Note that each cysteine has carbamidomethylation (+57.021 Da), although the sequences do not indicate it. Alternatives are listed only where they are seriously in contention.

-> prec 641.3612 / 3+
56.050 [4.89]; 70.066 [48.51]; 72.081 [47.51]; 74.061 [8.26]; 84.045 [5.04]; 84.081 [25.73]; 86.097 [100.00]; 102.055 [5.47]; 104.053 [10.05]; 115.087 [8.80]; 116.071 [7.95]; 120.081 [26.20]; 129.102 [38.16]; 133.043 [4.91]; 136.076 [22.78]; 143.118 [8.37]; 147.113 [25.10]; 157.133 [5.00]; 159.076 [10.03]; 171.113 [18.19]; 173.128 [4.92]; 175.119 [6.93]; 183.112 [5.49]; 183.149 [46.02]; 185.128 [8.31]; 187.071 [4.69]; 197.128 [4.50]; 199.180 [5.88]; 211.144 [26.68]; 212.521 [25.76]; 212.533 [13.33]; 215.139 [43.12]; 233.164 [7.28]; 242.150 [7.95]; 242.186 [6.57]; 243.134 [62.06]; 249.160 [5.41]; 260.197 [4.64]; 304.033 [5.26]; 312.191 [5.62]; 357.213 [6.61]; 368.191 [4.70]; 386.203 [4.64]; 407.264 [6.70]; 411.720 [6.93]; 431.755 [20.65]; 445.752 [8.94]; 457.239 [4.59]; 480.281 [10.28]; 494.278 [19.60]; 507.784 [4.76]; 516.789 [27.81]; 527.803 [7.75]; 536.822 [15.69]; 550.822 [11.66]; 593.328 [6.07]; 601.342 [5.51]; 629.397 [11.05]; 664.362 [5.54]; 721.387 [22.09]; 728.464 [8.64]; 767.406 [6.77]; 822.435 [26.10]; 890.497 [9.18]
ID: KLDKEYLPITGAADFIK
Match probability: 0.99
Modified residues: none | Formula: C90H144N20O26 | Theoretical neutral mass: 1921.0561 Da | Intensity explained: 63% | Protein match: Aspartate aminotransferase (CNAG_06026, J9W2B5) | Location: 65-81 | Protein's organism: Cryptococcus neoformans | Order not fixed by the main ion series: K1-L2, K4-L7, A13-D14
Peak labels:
70.066 imm. P
74.061 y1++
84.045 imm. E-H2O
84.081 imm. K-NH3
86.097 imm. L/I
102.055 imm. E
120.081 imm. F
129.102 y1-H2O
136.076 imm. Y
147.113 y1
159.076 TG internal
183.149 LP-CO internal
187.071 AD internal
197.128 IT-H2O internal
211.144 LP internal
215.139 IT internal
242.186 b2
260.197 y2
312.191 PIT internal
357.213 b3
407.264 y3
411.720 y8++
445.752 b7++
494.278 b8++
507.784 y10-H2O++
516.789 y10++
550.822 b9++
593.328 y5
601.342 b10++
664.362 y6
721.387 y7
822.435 y8
890.497 b7

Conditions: Biological source: Cryptococcus neoformans VNI. Cells were broken by bead beating in lysis buffer and the cytoplasmic extract was cleaned on a concentrator gel. Proteins were reduced, alkylated and digested in-gel with trypsin. Label-free nanoLC-MS/MS was run on an EASY-nLC1000 with a Q Exactive HF. Sample details: strain: clinical isolate 2807 (VNI); material: cytoplasmic protein extract of yeast cells; medium: minimal medium. Protease used: trypsin. Instrument of acquisition: Q Exactive HF.